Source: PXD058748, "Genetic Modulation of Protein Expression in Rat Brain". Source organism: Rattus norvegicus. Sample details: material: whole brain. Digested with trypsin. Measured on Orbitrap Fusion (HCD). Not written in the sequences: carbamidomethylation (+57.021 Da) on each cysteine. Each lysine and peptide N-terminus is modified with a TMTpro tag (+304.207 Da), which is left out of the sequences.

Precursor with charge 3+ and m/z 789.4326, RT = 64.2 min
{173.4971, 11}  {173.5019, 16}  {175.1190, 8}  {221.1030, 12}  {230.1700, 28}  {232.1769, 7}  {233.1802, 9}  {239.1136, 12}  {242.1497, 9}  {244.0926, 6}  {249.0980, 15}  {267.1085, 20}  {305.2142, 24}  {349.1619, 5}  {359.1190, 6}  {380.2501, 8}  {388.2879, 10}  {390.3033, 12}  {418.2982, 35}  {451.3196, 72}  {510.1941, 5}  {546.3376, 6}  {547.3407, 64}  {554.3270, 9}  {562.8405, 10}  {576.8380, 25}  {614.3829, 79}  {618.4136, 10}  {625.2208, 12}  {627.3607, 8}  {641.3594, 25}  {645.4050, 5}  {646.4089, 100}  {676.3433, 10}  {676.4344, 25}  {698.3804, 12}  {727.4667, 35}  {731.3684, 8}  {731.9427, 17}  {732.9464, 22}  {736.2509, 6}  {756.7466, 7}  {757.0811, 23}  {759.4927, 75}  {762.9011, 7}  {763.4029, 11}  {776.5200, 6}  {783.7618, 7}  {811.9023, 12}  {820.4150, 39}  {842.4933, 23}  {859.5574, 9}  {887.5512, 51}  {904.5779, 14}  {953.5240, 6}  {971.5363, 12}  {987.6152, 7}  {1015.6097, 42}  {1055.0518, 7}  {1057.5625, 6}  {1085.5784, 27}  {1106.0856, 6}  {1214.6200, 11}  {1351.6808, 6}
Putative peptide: IEVLQQHENEDIYK
ID confidence: near certain
Modifications: only the fixed ones | Chemical formula: C93[13C]14H170N22[15N]4O33 | Precursor error: -0.6 ppm | Bonds covered: 13 of 13 | Protein's organism: Rattus norvegicus | Neutral mass: 2365.276 Da | Order taken from the database: none
Peak annotations:
ion	m/z
HE-CO internal	239.1136
LQ internal	242.1497
EN internal	244.0926
HE-H2O internal	249.0980
HE internal	267.1085
whole tag	305.2142
NED internal	359.1190
a1+	390.3033
b1+	418.2982
y1+	451.3196
HENE internal	510.1941
b2+	547.3407
b7++	576.8380
y2+	614.3829
a3+	618.4136
b8++	641.3594
b3+	646.4089
y8++	676.3433
b9++	698.3804
y3+	727.4667
y9-H2O++	731.3684
b4+	759.4927
b10++	762.9011
b10++ isotope	763.4029
prec-NH3+++	783.7618
b11-NH3++	811.9023
b11++	820.4150
y4+	842.4933
a5+	859.5574
b5+	887.5512
y5-H2O+	953.5240
y5+	971.5363
a6+	987.6152
b6+	1015.6097
y6+	1085.5784
y7+	1214.6200
y8+	1351.6808